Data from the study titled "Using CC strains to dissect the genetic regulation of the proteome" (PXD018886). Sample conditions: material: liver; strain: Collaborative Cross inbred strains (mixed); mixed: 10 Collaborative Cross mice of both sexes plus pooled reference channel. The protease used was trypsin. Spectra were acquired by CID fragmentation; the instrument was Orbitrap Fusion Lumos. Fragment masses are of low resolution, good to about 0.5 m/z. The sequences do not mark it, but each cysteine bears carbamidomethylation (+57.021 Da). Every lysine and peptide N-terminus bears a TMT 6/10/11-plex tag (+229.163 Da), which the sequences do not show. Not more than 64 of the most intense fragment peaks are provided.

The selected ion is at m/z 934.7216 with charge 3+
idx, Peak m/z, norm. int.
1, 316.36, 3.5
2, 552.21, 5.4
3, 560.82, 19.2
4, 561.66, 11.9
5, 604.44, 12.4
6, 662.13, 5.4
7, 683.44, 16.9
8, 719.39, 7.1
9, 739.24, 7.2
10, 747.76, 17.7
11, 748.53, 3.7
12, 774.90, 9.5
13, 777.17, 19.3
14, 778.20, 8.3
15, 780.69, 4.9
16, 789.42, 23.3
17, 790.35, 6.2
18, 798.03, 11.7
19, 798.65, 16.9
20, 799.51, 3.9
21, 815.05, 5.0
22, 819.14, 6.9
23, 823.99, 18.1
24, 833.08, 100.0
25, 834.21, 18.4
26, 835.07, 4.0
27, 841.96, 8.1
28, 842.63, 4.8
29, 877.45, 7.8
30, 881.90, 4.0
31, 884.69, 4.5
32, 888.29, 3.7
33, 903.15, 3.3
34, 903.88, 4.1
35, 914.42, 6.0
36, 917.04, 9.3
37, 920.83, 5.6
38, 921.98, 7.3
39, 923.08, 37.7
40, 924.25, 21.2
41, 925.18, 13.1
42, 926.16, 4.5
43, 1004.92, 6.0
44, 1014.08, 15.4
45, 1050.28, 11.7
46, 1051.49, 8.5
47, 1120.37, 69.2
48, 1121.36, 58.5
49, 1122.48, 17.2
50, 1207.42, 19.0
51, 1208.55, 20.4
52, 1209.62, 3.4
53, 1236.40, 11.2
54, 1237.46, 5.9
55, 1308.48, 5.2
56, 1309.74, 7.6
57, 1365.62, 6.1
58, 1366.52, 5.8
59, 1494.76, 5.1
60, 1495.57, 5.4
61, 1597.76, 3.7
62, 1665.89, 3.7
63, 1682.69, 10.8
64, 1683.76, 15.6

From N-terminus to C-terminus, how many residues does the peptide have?
The peptide is 22 residues long.

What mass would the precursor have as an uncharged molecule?
Taking the proton mass 1.00728 off the m/z and then multiplying by 3 gives 2801.143 Da.

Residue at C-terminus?
Arginine, written R.

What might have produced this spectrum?
NSCQDSEADEETSPVFDEQDDR
Certainty: almost certain

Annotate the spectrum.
{"y9^2": 560.82, "y10^2": 604.44, "y5": 662.13, "b10^2": 683.44, "b11^2": 747.76, "y13-18^2": 774.90, "y6": 777.17, "y6+i": 778.20, "b12-18^2": 789.42, "b12^2": 798.65, "b13^2": 841.96, "y7": 924.25, "y7+i": 925.18, "b7": 1050.28, "y9": 1120.37, "y10": 1207.42, "b9": 1236.40, "b9+i": 1237.46, "y11": 1308.48, "b13": 1682.69}